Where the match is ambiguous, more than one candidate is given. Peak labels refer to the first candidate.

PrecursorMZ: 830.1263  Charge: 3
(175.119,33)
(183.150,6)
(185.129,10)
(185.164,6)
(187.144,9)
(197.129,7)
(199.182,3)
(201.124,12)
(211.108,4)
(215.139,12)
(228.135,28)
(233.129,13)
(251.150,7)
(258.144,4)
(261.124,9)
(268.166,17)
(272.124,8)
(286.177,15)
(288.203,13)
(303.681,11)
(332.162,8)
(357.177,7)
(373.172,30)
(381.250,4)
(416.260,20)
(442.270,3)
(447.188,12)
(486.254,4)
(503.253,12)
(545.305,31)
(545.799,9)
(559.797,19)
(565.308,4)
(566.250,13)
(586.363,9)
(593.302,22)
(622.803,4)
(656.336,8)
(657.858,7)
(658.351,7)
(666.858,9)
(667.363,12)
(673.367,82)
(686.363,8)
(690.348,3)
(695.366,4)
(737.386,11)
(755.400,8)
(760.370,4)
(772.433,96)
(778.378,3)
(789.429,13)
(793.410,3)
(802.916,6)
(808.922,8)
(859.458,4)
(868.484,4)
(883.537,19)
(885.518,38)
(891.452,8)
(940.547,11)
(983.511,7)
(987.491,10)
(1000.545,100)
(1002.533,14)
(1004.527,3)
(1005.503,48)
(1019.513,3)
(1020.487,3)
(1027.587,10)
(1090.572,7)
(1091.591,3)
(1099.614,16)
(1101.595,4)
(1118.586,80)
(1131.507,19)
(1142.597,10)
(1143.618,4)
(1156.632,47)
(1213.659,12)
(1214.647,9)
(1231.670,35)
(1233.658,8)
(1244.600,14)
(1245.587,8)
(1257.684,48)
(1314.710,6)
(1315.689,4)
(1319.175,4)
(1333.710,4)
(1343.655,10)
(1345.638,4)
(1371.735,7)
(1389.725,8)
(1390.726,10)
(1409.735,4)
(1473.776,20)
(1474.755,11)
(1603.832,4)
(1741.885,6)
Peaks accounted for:
y1 +R	175.119
y2 +I	288.203
y3 +Q	416.260
y4 +E	545.305
y5 +Q	673.367
y6 +V	772.433
y7 +I	885.518
y8 +D	1000.545
y9 +V	1099.614
y10 +G	1156.632
y11 +T	1257.684
b2 +VQ	228.135
b5 +VEH	593.302
b7 +PV	789.429
b9 +SE	1005.503
b9(2+)	503.253
b10 +L	1118.586
b10(2+)	559.797
b11 +I	1231.670
b12(2+) +T	666.858
b13 +G	1389.725
b13(2+)	695.366
b15 +VD	1603.832
y5-17	656.336
y6-17	755.400
y7-17	868.484
y8-17	983.511
b2-17	211.108
b9-18	987.491
b11-18	1213.659
b11-17	1214.647
b12-18	1314.710
b12-17	1315.689
b12-18(2+)	657.858
b12-17(2+)	658.351
b13-18	1371.735
b13-18(2+)	686.363
b15-18(2+)	793.410
a5	565.308
internal IT-28	187.144
internal PV	197.129
internal IT	215.139
internal TGV	258.144
internal GVD	272.124
internal QVE	357.177
internal TGVD	373.172
b12(2+) iso1	667.363
b13 iso1	1390.726
Ranking:
- VQVEHPVSELITGVDIVQEQIR - confident
PTMs: none
Molecular formula: C109H182N30O36
Monoisotopic mass: 2487.3333 Da
Cleavages seen: 16 of 21

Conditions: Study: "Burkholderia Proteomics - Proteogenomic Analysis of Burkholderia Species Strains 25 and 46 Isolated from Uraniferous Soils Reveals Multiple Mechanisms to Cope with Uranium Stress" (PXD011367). Material from Burkholderia sp. H5.7(2011) was analysed. Sample conditions: strain: SRS-46; genome: SAMN08567954; material: cells; treatment: untreated (no uranium); dose: 0 µM uranium; time: 1 day; medium: 4 M medium with 0.04% yeast extract. The digest was prepared with trypsin. Instrument: Q Exactive.